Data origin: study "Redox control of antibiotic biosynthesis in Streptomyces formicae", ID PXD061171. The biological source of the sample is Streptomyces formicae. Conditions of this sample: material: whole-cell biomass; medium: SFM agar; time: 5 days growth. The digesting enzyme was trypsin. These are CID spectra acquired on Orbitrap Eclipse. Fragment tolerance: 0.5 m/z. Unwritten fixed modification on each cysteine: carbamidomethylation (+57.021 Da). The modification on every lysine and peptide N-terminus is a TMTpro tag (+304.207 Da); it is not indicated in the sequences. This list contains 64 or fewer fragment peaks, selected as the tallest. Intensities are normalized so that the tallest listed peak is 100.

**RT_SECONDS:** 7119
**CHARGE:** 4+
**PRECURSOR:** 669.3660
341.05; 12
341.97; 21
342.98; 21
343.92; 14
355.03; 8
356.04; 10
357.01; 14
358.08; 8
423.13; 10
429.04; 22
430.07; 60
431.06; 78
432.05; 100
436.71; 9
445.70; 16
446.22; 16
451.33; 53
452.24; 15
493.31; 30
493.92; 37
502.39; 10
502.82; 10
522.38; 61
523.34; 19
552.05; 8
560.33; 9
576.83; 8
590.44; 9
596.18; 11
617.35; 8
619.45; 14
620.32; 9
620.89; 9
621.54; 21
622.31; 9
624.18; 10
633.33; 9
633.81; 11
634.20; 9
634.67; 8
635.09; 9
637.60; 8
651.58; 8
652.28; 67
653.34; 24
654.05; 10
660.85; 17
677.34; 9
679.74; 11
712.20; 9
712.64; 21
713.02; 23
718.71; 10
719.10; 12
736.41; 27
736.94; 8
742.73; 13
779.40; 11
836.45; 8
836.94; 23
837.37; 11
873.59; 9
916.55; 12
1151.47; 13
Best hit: SQVIGTIDFSDEIDASAVAK
Probability: 0.90
Elemental formula: C105[13C]14H194N24[15N]4O40
Calculated monoisotopic mass: 2673.4358 Da
Precursor error: -0.3 ppm
Intensity explained: 19%
Bonds covered: 5 of 19
From protein: Phosphoserine aminotransferase (serC, A0A291QAX7)
Residues: 305-324
Organism: Streptomyces formicae
Stretches of unproven order: S1-V3, I4-I7, D8-A17
Fragment matches:
  451.33 y1
  522.38 y2
  621.54 y3
  836.45 y13^2+
  619.45 b3
  873.59 b6-17
  502.39 b2-18 or b7^2+
  779.40 y5 or y12^2+
  452.24 y1 M+1
  523.34 y2 M+1